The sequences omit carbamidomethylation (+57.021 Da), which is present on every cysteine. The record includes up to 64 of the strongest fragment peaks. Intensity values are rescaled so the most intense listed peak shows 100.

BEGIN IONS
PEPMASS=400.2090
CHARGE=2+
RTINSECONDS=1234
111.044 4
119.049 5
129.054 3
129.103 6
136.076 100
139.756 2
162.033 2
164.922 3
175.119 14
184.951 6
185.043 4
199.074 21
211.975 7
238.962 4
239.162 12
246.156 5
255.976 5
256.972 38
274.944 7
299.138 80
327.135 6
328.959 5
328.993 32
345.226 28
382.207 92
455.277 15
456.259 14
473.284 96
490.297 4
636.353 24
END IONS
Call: YYQVAR, high, 99%
Modified residues: none | Elemental formula: C37H54N10O10 | Calculated mass: 798.4024 Da | Matched intensity: 59%
Peak identities:
ion	m/z
y1	175.119
y2	246.156
y3	345.226
y4	473.284
y5	636.353
b2	327.135
y4-18	455.277
y4-17	456.259
a2	299.138
Y immonium	136.076

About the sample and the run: Material from Homo sapiens was analysed. Digestion of the proteins employed trypsin. Fragmentation = HCD.